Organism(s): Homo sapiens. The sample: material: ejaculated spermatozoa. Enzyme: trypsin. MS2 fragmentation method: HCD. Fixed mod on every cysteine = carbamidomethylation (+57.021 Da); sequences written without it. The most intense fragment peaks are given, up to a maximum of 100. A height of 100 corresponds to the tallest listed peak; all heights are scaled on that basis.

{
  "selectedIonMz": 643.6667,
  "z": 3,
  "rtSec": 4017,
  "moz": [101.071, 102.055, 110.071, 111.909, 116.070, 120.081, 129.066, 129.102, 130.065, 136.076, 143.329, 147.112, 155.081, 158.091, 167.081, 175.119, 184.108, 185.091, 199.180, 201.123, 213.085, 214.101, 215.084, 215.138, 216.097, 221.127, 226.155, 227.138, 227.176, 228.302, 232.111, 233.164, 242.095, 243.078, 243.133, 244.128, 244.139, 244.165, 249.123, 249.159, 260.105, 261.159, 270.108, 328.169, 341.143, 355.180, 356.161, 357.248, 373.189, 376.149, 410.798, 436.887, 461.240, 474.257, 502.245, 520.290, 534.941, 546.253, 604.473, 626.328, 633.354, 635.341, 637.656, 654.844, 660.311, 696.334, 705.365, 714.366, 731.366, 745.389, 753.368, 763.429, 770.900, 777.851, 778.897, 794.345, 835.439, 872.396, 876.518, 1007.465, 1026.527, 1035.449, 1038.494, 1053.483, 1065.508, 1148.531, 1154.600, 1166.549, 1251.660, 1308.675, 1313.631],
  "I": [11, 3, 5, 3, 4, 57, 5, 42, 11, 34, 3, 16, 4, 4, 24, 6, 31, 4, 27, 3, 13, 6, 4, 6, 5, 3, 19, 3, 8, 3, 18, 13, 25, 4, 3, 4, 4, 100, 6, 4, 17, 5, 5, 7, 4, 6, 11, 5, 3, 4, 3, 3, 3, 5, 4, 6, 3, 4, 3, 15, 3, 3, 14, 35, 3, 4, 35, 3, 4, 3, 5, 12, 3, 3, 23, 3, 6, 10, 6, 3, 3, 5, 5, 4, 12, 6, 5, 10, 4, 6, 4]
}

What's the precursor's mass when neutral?
1927.978 Da, calculated as (m/z − 1.00728) × 3.

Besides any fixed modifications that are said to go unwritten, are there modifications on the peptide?
None.

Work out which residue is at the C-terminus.
Lysine [K].

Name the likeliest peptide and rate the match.
* QMIFTGPDYIKDYLPK (secure)

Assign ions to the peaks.
101.071 -> a1; 120.081 -> Imm-F; 129.102 -> y1-H2O; 136.076 -> Imm-Y; 147.112 -> y1; 155.081 -> int GP; 185.091 -> int PD-CO; 213.085 -> int PD; 221.127 -> int FT-CO; 226.155 -> y2-H2O; 227.138 -> y2-NH3; 232.111 -> a2; 233.164 -> int IF-CO; 242.095 -> b2-H2O; 243.078 -> b2-NH3; 244.128 -> int KD; 244.165 -> y2; 249.123 -> int FT; 260.105 -> b2; 261.159 -> int IF; 270.108 -> int GPD; 355.180 -> b3-H2O; 356.161 -> b3-NH3; 357.248 -> y3; 373.189 -> b3; 376.149 -> int PDY; 502.245 -> b4-H2O; 520.290 -> y8++; 626.328 -> y10++; 635.341 -> y5; 637.656 -> precursor-H2O+++; 654.844 -> y11++; 660.311 -> b6-H2O; 696.334 -> b12-H2O++; 705.365 -> y12++; 763.429 -> y6; 778.897 -> y13++; 835.439 -> y14++; 872.396 -> b8-H2O; 876.518 -> y7; 1035.449 -> b9-H2O; 1148.531 -> b10-H2O; 1154.600 -> y9; 1166.549 -> b10; 1251.660 -> y10; 1308.675 -> y11

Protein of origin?
Protein SPMIP2 (SPMIP2, Q96LM5), residues 17 to 32.

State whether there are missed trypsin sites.
1 missed, following K11.

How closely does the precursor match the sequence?
The calculated m/z is 643.6657, so the error is +1.5 ppm.

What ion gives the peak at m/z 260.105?
For m/z 260.105, the assignment is b2: the first 2 residues (QM), charge 1+.